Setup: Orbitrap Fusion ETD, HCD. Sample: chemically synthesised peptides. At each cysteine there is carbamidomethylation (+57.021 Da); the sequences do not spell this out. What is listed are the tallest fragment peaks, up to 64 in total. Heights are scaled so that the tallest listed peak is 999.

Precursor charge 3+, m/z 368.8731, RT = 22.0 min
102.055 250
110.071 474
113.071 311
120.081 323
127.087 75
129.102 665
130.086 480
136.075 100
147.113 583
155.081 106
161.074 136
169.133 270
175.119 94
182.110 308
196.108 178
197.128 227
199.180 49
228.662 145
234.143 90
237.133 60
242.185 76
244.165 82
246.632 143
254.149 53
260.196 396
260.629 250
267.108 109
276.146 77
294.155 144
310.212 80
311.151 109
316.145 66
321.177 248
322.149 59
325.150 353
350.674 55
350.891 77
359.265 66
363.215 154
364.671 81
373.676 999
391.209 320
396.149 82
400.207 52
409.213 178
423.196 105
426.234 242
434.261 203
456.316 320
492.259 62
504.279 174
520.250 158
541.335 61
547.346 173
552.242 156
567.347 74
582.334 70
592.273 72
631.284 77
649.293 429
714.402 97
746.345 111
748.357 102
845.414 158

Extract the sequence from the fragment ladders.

Precursor at m/z 368.8731 and 3+, hence neutral mass 1103.597 Da.

Beginning at water plus a proton (19.018), read the y ions from the C-terminus:
y1 147.113: +128.095 = K
y2 260.196: +113.083 = L/I
y3 359.265: +99.069 = V
y4 456.316: +97.051 = P
y6 714.402: +258.086 = perhaps E + E
Whole peptide (MH+) minus the last y ion: 390.20 = an unresolved gap

We read the b series from the N-terminus, starting from a proton (1.007):
b2 155.081: +154.074 = a gap that fits G + P (order open)
b3 254.149: +99.068 = V
b4 391.209: +137.060 = H
b5 520.250: +129.041 = E
b6 649.293: +129.043 = E
b7 746.345: +97.052 = P
b8 845.414: +99.069 = V
Going from the last b ion to the whole peptide (MH+ minus water): 241.18 = a gap that fits K + L/I (order open)

Together the steps give [154.074]VHEEPVLK, with each open stretch written as its mass. Leu and Ile weigh the same, so both are written L.

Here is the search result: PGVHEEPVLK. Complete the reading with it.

PG accounts for the 154.074 gap (calc. 154.074).
The whole peptide comes to 1103.598 Da, against 1103.597 measured.

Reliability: confident, 99%
Assignments:
147.113,y1
260.196,y2
359.265,y3
456.316,y4
228.662,y4^2
714.402,y6
426.234,y7^2
504.279,y9^2
155.081,b2
254.149,b3
391.209,b4
196.108,b4^2
520.250,b5
260.629,b5^2
649.293,b6
325.150,b6^2
746.345,b7
373.676,b7^2
845.414,b8
129.102,y1-H2O
130.086,y1-NH3
242.185,y2-H2O
567.347,y5-H2O
631.284,b6-H2O
316.145,b6-H2O^2
364.671,b7-H2O^2
127.087,a2
363.215,a4
492.259,a5
169.133,int(PV-CO)
197.128,int(PV)
237.133,int(VH)
267.108,int(HE)
294.155,int(GVH)
310.212,int(PVL)
396.149,int(HEE)
423.196,int(GVHE)
102.055,imm(E)
110.071,imm(H)